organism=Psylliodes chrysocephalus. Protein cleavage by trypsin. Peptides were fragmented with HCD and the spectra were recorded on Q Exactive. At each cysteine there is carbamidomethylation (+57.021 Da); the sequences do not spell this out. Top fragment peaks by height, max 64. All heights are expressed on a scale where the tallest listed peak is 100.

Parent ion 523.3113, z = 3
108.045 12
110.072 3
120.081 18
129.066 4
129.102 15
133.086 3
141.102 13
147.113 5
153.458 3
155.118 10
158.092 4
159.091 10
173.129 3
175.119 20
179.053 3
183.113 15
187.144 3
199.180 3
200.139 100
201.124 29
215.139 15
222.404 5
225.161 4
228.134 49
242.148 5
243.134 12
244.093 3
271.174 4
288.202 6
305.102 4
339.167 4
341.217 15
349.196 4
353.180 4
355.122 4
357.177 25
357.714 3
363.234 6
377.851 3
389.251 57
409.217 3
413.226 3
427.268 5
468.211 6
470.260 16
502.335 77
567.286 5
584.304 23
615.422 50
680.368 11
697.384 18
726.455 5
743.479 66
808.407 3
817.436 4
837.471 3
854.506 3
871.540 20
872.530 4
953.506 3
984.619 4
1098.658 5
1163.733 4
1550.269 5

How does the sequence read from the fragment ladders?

The precursor ion at m/z 523.3113 carries charge 3+, so its neutral mass is 1566.912 Da.

y ions in order from the C-terminus, measured from water plus a proton (19.018):
y1 175.119: +156.101 = R
y2 288.202: +113.083 = L/I
y3 389.251: +101.049 = T
y4 502.335: +113.084 = L/I
y5 615.422: +113.087 = L/I
y6 743.479: +128.057 = Q
y7 871.540: +128.061 = Q
y8 984.619: +113.079 = L/I
y9 1098.658: +114.039 = N
Taking the last y ion from MH+ leaves 469.26 = unidentified residues

b ions, from the N-terminus, starting at a proton (1.007):
b2 228.134: +227.127 = a gap that may be A + R, or L/I + N, or Q + V (this step gives no order)
b3 341.217: +113.083 = L/I
b4 470.260: +129.043 = E
b5 584.304: +114.044 = N
b6 697.384: +113.080 = L/I
b8 953.506: +256.122 = perhaps Q + Q

Reading, N- to C-terminus: [gap 227.127]LENLQQLLTLR (unresolved stretches are given as masses). Read L as L or I.

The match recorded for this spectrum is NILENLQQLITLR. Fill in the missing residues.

NI accounts for the 227.127 gap (calc. 227.127).
Peptide mass: 1566.909 Da (calculated).

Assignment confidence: secure
Labelled peaks: a2 = 200.139, y4 = 502.335, y6 = 743.479, y3 = 389.251, y5 = 615.422, b2 = 228.134, internal LEN = 357.177, b5 = 584.304, y7 = 871.540, y1 = 175.119, b6 = 697.384, b4 = 470.260, b3 = 341.217, internal IT = 215.139, internal LE = 243.134, b6-17 = 680.368, y2 = 288.202, y6-18(2+) = 363.234, internal LQ = 242.148, y9 = 1098.658, y7-18(2+) = 427.268, y6-17 = 726.455, y8 = 984.619, internal LEN-18 = 339.167, y2-17 = 271.174, y1-17 = 158.092, y7-17 = 854.506, internal IT-28 = 187.144, internal EN = 244.093, b8 = 953.506